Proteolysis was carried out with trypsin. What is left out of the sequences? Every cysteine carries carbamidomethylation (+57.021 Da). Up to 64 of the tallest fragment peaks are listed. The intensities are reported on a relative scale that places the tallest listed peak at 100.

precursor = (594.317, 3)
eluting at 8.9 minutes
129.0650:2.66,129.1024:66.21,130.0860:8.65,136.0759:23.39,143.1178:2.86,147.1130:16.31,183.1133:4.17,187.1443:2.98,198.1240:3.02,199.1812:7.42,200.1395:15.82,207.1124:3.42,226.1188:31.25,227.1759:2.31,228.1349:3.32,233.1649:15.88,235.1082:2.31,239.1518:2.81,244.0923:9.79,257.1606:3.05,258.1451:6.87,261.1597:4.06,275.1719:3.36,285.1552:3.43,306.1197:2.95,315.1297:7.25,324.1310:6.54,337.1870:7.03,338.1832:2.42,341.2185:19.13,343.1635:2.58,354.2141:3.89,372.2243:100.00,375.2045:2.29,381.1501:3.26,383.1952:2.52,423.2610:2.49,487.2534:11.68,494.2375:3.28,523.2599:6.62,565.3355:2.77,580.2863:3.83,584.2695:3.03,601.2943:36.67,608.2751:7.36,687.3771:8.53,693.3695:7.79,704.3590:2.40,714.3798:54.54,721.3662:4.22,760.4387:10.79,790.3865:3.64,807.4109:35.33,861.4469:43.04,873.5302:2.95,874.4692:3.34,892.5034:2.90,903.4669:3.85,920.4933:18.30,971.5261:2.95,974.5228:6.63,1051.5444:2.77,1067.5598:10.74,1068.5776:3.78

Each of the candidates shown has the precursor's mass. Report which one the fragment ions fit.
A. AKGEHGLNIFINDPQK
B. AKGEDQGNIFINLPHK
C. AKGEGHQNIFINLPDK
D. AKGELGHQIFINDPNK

The peptide is AKGEHGLNIFINDPQK (A).

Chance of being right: 0.99
Labelled peaks: 129.1024 [y1-18], 130.0860 [y1-17], 147.1130 [y1], 183.1133 [b2-17], 198.1240 [internal PQ-28], 200.1395 [b2], 226.1188 [internal PQ], 228.1349 [internal LN], 233.1649 [internal IF-28], 239.1518 [b3-18], 257.1606 [b3], 258.1451 [y2-17], 261.1597 [internal IF], 275.1719 [y2], 285.1552 [internal GLN], 306.1197 [internal GEH-18], 324.1310 [internal GEH], 338.1832 [b7-18(2+)], 341.2185 [internal LNI], 343.1635 [internal IND], 354.2141 [y3-18], 372.2243 [y3], 375.2045 [internal NIF], 381.1501 [internal GEHG], 487.2534 [y4], 523.2599 [b5], 580.2863 [b6], 584.2695 [y5-17], 601.2943 [y5], 693.3695 [b7], 714.3798 [y6], 790.3865 [b8-17], 807.4109 [b8], 861.4469 [y7], 892.5034 [a9], 903.4669 [b9-17], 920.4933 [b9], 974.5228 [y8], 1067.5598 [b10]